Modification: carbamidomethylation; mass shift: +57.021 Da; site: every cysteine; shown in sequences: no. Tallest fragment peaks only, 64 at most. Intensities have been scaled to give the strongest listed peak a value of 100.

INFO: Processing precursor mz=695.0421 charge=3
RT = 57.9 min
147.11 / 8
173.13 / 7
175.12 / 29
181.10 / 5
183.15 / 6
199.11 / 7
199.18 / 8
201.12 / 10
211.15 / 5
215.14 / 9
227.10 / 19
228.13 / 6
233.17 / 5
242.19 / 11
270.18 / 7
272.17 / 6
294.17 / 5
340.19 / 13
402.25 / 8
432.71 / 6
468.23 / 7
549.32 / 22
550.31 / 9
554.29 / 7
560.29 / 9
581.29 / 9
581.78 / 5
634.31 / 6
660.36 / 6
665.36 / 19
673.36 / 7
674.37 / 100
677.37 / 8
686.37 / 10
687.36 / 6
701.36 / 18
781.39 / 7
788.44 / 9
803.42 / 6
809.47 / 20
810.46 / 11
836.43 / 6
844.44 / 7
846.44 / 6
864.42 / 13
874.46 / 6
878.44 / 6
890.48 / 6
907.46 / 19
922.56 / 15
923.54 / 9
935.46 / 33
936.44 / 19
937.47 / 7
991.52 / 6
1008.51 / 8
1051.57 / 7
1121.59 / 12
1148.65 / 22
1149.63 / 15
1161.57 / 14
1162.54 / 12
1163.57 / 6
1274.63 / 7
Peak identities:
ion	m/z
y1 +R	175.12
y3 +AK[Formyl]	402.25
y4 +F	549.32
y6 +LF	809.47
y7 +L	922.56
y9 +PE	1148.65
b2 +RH	294.17
b4 +PY	554.29
b5 +F	701.36
b6 +Y	864.42
b6++	432.71
b7 +A	935.46
b7++	468.23
b9 +PE	1161.57
b10 +L	1274.63
a6	836.43
int(PEL)	340.19
Candidate: RHPYFYAPELLFFAK[Formyl]R - fairly confident
Theoretical neutral mass: 2082.0840 Da
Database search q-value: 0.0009
From protein: Albumin (ALB, P02768)
Protein positions: 169-184
Taxon: Homo sapiens

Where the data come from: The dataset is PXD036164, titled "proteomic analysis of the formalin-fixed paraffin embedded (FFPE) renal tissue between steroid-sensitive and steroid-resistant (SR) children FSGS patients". Sample: Homo sapiens. The sample: material: kidney biopsy, formalin-fixed paraffin-embedded; clinical group: focal segmental glomerulosclerosis (children). Protein digestion was performed with trypsin. Measured on Q Exactive HF (HCD).